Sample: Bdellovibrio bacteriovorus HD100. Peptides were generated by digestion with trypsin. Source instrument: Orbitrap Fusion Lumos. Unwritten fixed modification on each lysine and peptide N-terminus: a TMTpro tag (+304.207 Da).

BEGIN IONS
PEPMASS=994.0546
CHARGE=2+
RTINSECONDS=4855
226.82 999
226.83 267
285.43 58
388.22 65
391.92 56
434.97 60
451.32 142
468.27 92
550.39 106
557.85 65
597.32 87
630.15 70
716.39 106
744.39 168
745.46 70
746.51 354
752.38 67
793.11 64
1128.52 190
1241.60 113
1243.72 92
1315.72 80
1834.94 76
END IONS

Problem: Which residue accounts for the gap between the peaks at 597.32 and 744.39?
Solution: It works out to 147.07, which fits phenylalanine (F) (residue mass 147.07).

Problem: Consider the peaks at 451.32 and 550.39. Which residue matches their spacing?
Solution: Between the peaks lies a gap of 99.07, matching valine (V), for which the residue mass is 99.07.

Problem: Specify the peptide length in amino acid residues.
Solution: Number of residues: 12.

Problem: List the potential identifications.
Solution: YEFPGDDIPVVK
Est. probability: 99%

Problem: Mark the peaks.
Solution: {"451.32": "y1", "468.27": "b1", "550.39": "y2", "597.32": "b2", "716.39": "a3", "744.39": "b3", "746.51": "y4", "1128.52": "b7", "1241.60": "b8", "1243.72": "y9"}

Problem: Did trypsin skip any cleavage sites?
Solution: No missed sites.